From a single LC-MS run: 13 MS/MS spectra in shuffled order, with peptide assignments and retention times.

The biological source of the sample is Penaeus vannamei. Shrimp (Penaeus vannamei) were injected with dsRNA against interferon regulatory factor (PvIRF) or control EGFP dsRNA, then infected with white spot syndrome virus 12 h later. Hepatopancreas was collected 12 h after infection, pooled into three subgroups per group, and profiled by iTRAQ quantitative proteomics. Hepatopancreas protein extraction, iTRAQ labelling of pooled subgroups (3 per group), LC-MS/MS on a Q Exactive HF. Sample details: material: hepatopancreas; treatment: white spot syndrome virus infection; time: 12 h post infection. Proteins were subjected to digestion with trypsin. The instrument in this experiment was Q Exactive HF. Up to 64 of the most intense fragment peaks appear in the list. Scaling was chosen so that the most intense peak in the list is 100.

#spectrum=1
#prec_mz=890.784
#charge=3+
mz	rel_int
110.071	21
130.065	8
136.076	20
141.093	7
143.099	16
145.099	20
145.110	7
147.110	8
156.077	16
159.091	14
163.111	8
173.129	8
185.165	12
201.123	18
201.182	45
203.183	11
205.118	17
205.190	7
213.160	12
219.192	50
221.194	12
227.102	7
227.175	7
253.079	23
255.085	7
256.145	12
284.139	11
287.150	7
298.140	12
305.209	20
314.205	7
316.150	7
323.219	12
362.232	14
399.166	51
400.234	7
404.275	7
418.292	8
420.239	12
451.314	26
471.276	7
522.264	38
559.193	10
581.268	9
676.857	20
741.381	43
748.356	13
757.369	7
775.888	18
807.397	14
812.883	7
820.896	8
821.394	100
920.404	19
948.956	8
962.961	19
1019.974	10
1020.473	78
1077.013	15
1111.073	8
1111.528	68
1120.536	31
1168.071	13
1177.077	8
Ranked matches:
1. [+304.2054]-GC[+57.0215]PEGDK[+304.2054]EC[+57.0215]PWDISLLVS	confident, 99%
Assignments: 205.118 is y(2), 362.232 is b(1), 522.264 is b(2), 748.356 is b(4), 920.404 is b(6), 676.857 is b(7)(2+), 741.381 is b(8)(2+), 821.394 is b(9)(2+), 962.961 is b(11)(2+), 1020.473 is b(12)(2+), 1077.013 is b(13)(2+), 1120.536 is b(14)(2+), 1177.077 is b(15)(2+), 812.883 is b(9)-NH3(2+), 1111.528 is b(14)-H2O(2+), 1168.071 is b(15)-H2O(2+), 173.129 is int. IS-CO, 185.165 is int. LV-CO, 201.123 is int. IS, 213.160 is int. LV, 227.102 is int. PE, 227.175 is int. LL, 256.145 is int. PW-CO, 284.139 is int. PW, 298.140 is int. DIS-H2O, 314.205 is int. ISL, 316.150 is int. DIS, 399.166 is int. PWD, 559.193 is int. C[+57.0215]PWD, 159.091 is imm W
tR = 53.8 min

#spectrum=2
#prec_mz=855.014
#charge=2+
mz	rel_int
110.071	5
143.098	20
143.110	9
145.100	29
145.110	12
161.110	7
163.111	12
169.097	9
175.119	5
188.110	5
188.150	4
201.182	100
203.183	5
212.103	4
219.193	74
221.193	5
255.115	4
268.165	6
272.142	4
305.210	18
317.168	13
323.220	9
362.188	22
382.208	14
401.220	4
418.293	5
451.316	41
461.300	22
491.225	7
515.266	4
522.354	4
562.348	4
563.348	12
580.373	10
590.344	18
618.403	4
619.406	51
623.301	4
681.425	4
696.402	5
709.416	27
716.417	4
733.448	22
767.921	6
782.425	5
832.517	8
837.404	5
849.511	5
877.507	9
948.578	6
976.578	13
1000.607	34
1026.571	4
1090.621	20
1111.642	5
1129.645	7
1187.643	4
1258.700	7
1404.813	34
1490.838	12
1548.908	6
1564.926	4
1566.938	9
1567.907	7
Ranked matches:
1. FK[+304.2054]EPAVNPAK[+304.2054]	confident, 99%
Assignments: 451.316 is y(1), 522.354 is y(2), 619.406 is y(3), 733.448 is y(4), 832.517 is y(5), 1000.607 is y(7), 1129.645 is y(8), 580.373 is b(2), 709.416 is b(3), 877.507 is b(5), 976.578 is b(6), 1090.621 is b(7), 1258.700 is b(9), 716.417 is y(4)-NH3, 1111.642 is y(8)-H2O, 563.348 is b(2)-NH3, 681.425 is a(3), 849.511 is a(5), 948.578 is a(6), 268.165 is int. PAV, 382.208 is int. PAVN, 305.210 is cleaved tag
tR = 25.6 min

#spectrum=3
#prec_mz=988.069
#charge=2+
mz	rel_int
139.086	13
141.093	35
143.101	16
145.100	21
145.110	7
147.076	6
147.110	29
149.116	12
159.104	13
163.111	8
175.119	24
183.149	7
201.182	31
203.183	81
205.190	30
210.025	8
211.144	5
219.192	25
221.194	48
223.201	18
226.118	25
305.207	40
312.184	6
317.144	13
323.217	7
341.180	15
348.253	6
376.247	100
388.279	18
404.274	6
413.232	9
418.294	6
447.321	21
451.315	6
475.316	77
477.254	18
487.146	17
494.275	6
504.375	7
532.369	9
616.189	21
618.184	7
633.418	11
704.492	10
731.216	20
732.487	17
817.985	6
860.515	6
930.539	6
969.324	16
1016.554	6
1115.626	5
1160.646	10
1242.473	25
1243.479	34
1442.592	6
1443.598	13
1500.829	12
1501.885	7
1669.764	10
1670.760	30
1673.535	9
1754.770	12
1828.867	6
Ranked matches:
1. [+304.2054]-AVPESVEVSK[+304.2054]PQP	confident, 99%
Assignments: 341.180 is y(3), 860.515 is y(5), 1500.829 is y(11), 376.247 is b(1), 475.316 is b(2), 1016.554 is b(7), 1115.626 is b(8), 817.985 is b(10)(2+), 930.539 is b(12)(2+), 226.118 is y(2)-H2O, 348.253 is a(1), 447.321 is a(2)
tR = 33.3 min

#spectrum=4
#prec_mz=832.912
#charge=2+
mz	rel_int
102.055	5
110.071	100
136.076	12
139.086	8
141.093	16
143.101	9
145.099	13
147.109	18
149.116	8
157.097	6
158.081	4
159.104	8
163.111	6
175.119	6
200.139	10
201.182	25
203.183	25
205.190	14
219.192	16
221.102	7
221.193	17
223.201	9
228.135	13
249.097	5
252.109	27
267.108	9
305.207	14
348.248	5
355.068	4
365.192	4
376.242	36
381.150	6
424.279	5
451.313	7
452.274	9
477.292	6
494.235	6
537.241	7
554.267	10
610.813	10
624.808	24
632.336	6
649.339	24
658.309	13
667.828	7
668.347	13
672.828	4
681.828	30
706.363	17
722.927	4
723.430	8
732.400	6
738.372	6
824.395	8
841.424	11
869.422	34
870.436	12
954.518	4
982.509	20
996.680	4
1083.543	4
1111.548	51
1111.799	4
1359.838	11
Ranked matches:
1. [+304.2054]-ATGDGYLEHNLGN	confident, 99%
Assignments: 554.267 is y(5), 376.242 is b(1), 477.292 is b(2), 649.339 is b(4), 706.363 is b(5), 869.422 is b(6), 982.509 is b(7), 1111.548 is b(8), 624.808 is b(9)(2+), 681.828 is b(10)(2+), 738.372 is b(11)(2+), 537.241 is y(5)-NH3, 672.828 is b(10)-H2O(2+), 348.248 is a(1), 841.424 is a(6), 954.518 is a(7), 824.395 is precursor-NH3(2+), 200.139 is int. NL-CO, 228.135 is int. NL, 249.097 is int. EH-H2O, 252.109 is int. HN, 267.108 is int. EH, 365.192 is int. HNL, 381.150 is int. EHN, 494.235 is int. LEHN, 102.055 is imm E, 110.071 is imm H, 136.076 is imm Y
tR = 32.0 min

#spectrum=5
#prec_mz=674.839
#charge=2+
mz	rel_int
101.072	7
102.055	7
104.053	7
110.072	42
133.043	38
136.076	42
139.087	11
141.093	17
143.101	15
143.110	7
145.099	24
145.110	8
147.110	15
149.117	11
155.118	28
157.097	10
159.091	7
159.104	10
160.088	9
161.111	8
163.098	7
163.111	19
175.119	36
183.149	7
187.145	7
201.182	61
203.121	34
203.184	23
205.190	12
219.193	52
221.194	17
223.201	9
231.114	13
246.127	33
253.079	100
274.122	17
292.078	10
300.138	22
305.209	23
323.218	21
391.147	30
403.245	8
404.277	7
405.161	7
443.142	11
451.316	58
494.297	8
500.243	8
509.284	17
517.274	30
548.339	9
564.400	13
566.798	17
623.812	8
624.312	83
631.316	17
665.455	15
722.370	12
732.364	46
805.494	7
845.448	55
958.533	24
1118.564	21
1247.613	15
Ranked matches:
1. VMC[+57.0215]IITNPSGTR	confident, 99%
Assignments: 175.119 is y(1), 517.274 is y(5), 631.316 is y(6), 732.364 is y(7), 845.448 is y(8), 958.533 is y(9), 1118.564 is y(10), 231.114 is b(2), 391.147 is b(3), 500.243 is y(5)-NH3, 203.121 is a(2), 405.161 is int. MC[+57.0215]I, 104.053 is imm M, 133.043 is imm C(cam)
tR = 32.7 min

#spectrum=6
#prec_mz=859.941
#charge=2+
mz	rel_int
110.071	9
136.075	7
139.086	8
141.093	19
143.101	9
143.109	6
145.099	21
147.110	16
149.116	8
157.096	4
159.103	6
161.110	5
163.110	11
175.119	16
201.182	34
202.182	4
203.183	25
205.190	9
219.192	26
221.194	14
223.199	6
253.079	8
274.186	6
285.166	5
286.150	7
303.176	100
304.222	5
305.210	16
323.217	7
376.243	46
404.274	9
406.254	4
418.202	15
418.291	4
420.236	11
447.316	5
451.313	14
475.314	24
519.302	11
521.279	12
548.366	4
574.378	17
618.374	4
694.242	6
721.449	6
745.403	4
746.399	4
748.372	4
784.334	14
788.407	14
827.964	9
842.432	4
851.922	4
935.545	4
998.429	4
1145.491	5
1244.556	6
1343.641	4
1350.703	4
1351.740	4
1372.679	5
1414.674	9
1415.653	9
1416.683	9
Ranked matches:
1. [+304.2054]-AVVFVDNHDN[+0.9840]QR	confident, 99%
Assignments: 175.119 is y(1), 303.176 is y(2), 418.202 is y(3), 784.334 is y(6), 998.429 is y(8), 1145.491 is y(9), 1244.556 is y(10), 1343.641 is y(11), 376.243 is b(1), 475.314 is b(2), 574.378 is b(3), 721.449 is b(4), 935.545 is b(6), 1416.683 is b(10), 285.166 is y(2)-H2O, 286.150 is y(2)-NH3, 447.316 is a(2), 110.071 is imm H, 305.210 is cleaved tag
tR = 31.9 min

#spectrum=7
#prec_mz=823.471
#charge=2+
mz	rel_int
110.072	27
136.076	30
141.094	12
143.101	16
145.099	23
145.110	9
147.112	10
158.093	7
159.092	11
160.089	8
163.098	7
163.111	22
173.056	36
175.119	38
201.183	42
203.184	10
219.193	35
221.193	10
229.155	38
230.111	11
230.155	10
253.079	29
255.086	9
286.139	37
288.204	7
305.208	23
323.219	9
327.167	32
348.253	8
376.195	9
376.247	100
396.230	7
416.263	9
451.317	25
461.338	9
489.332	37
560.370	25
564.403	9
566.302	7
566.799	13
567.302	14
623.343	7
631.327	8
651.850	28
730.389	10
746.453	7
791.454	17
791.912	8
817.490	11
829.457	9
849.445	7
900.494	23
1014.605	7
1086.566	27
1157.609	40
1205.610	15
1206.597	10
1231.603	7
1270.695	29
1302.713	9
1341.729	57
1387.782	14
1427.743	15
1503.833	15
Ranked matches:
1. [+304.2054]-AIAWAVANEQLR	confident, 99%
Assignments: 175.119 is y(1), 288.204 is y(2), 416.263 is y(3), 730.389 is y(6), 829.457 is y(7), 900.494 is y(8), 1086.566 is y(9), 1157.609 is y(10), 1270.695 is y(11), 376.247 is b(1), 489.332 is b(2), 560.370 is b(3), 746.453 is b(4), 817.490 is b(5), 158.093 is y(1)-NH3, 348.253 is a(1), 461.338 is a(2), 159.092 is imm W
tR = 49.8 min

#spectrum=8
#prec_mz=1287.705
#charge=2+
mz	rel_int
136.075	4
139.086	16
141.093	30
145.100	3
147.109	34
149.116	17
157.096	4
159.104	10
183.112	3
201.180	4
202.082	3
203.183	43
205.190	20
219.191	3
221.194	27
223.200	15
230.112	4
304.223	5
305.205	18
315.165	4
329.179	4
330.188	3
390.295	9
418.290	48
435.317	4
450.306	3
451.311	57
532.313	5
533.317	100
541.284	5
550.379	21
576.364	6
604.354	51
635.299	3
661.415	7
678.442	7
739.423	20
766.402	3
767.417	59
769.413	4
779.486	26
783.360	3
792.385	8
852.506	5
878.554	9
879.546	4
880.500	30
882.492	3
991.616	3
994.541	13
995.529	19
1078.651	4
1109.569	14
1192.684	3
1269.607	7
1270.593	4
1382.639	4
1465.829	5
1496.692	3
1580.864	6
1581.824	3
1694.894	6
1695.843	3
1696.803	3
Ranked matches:
1. [+304.2054]-LDAYINN[+0.9840]C[+57.0215]LNSLVTQVK[+304.2054]	probable, 85%
2. [+304.2054]-LDAYIN[+0.9840]NC[+57.0215]LNSLVTQVK[+304.2054]	unlikely, 10%
The doubt is over which residue is modified.
Assignments (best match): 451.311 is y(1), 550.379 is y(2), 678.442 is y(3), 779.486 is y(4), 878.554 is y(5), 1078.651 is y(7), 1465.829 is y(10), 1580.864 is y(11), 1694.894 is y(12), 418.290 is b(1), 533.317 is b(2), 604.354 is b(3), 767.417 is b(4), 880.500 is b(5), 994.541 is b(6), 1109.569 is b(7), 1269.607 is b(8), 661.415 is y(3)-NH3, 390.295 is a(1), 576.364 is a(3), 739.423 is a(4), 852.506 is a(5), 202.082 is int. NS, 230.112 is int. TQ, 315.165 is int. LNS, 329.179 is int. VTQ, 136.075 is imm Y
tR = 53.8 min

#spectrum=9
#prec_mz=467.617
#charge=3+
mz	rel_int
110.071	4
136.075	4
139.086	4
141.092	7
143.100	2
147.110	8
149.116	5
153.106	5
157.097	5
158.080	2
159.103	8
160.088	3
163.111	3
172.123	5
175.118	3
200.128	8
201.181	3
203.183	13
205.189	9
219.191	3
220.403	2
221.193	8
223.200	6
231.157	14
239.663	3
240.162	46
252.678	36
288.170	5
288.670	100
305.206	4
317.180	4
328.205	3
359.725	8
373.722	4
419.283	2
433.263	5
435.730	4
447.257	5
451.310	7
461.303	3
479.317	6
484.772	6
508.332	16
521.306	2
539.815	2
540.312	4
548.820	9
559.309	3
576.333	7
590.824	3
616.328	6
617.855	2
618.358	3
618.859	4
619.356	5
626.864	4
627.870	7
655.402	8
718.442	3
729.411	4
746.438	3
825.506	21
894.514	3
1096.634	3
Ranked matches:
1. [+304.2054]-RDLGFGK[+304.2054]	probable, 95%
Assignments: 451.310 is y(1), 508.332 is y(2), 655.402 is y(3), 328.205 is y(3)(2+), 825.506 is y(5), 461.303 is b(1), 231.157 is b(1)(2+), 576.333 is b(2), 288.670 is b(2)(2+), 746.438 is b(4), 373.722 is b(4)(2+), 447.257 is b(5)(2+), 559.309 is b(2)-NH3, 729.411 is b(4)-NH3, 718.442 is a(4), 305.206 is cleaved tag
tR = 28.9 min

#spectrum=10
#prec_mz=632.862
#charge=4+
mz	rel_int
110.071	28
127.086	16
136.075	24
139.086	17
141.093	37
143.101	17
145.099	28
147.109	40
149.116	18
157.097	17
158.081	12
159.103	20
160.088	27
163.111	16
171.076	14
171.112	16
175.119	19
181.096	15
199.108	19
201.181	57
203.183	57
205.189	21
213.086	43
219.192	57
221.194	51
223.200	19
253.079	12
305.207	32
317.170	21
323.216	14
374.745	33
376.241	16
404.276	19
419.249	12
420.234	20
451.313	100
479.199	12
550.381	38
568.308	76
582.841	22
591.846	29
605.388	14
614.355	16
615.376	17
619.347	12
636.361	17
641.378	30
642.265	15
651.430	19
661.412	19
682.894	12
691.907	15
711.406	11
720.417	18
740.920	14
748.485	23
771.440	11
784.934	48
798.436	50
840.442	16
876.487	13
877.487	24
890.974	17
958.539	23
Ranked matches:
1. [+304.2054]-K[+304.2054]NETTVTGEPDPTVK[+304.2054]	confident, 99%
Assignments: 451.313 is y(1), 550.381 is y(2), 651.430 is y(3), 748.485 is y(4), 374.745 is y(4)(2+), 591.846 is b(5)(2+), 641.378 is b(6)(2+), 691.907 is b(7)(2+), 720.417 is b(8)(2+), 784.934 is b(9)(2+), 890.974 is b(11)(2+), 582.841 is b(5)-H2O(2+), 682.894 is b(7)-H2O(2+), 711.406 is b(8)-H2O(2+)
tR = 25.6 min

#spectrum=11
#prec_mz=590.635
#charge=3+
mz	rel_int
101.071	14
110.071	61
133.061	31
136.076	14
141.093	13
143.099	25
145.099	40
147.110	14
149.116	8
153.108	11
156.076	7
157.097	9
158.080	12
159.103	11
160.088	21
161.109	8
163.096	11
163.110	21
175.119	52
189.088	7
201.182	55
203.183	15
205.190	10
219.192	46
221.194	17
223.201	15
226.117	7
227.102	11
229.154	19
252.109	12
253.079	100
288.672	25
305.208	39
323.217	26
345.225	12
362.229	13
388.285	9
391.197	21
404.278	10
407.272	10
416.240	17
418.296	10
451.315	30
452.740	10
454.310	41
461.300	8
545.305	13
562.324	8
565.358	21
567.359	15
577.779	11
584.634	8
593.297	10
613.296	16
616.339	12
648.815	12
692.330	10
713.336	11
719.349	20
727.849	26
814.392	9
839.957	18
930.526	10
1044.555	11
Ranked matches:
1. [+304.2054]-RDSPSGFCAAEAVR	confident, 99%
Assignments: 175.119 is y(1), 345.225 is y(3), 545.305 is y(5), 616.339 is y(6), 719.349 is y(7), 288.672 is b(2)(2+), 452.740 is b(6)(2+), 577.779 is b(8)(2+), 613.296 is b(9)(2+), 648.815 is b(10)(2+), 713.336 is b(11)(2+), 584.634 is precursor-H2O(3+)
tR = 32.8 min

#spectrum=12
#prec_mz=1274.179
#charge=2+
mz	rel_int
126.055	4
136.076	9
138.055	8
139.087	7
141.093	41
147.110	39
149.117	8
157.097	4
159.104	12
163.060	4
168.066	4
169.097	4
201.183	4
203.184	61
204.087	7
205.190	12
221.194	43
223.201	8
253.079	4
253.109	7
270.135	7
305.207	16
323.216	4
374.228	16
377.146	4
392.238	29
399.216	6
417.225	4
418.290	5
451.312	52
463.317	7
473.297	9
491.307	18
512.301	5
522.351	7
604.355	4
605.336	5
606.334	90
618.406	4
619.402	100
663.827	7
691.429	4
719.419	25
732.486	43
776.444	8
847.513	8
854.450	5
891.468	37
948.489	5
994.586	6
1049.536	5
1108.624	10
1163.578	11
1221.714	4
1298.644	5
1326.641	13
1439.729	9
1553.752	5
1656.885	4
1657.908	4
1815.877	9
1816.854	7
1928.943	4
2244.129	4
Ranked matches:
1. [+304.2054]-SVDIGDGTNYINFDLPAK[+304.2054]	confident, 99%
Assignments: 451.312 is y(1), 522.351 is y(2), 619.402 is y(3), 732.486 is y(4), 847.513 is y(5), 994.586 is y(6), 1108.624 is y(7), 1221.714 is y(8), 1656.885 is y(12), 392.238 is b(1), 491.307 is b(2), 606.334 is b(3), 719.419 is b(4), 776.444 is b(5), 891.468 is b(6), 948.489 is b(7), 1049.536 is b(8), 1163.578 is b(9), 1326.641 is b(10), 1439.729 is b(11), 1553.752 is b(12), 1815.877 is b(14), 1928.943 is b(15), 473.297 is b(2)-H2O, 463.317 is a(2), 691.429 is a(4), 1298.644 is a(10), 169.097 is int. PA, 377.146 is int. NFD, 136.076 is imm Y
tR = 49.8 min

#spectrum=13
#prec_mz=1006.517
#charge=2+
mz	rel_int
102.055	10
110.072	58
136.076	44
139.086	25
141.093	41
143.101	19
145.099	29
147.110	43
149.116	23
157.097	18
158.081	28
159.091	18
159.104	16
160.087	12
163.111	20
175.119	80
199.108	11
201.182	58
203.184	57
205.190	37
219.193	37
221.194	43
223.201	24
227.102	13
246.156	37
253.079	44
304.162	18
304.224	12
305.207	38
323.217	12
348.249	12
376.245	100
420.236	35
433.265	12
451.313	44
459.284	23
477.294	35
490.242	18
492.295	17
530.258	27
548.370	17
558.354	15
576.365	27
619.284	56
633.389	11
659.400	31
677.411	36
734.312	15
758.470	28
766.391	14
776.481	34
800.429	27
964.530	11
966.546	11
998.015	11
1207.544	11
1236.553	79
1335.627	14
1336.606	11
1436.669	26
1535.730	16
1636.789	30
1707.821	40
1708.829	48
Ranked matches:
1. [+304.2054]-ATVTVPLYEDEWER	confident, 99%
Assignments: 175.119 is y(1), 304.162 is y(2), 490.242 is y(3), 619.284 is y(4), 734.312 is y(5), 1236.553 is y(9), 1335.627 is y(10), 1436.669 is y(11), 1535.730 is y(12), 1636.789 is y(13), 376.245 is b(1), 477.294 is b(2), 576.365 is b(3), 677.411 is b(4), 776.481 is b(5), 459.284 is b(2)-H2O, 558.354 is b(3)-H2O, 659.400 is b(4)-H2O, 758.470 is b(5)-H2O, 348.249 is a(1), 548.370 is a(3), 998.015 is precursor-NH3(2+), 102.055 is imm E, 136.076 is imm Y, 159.091 is imm W
tR = 46.7 min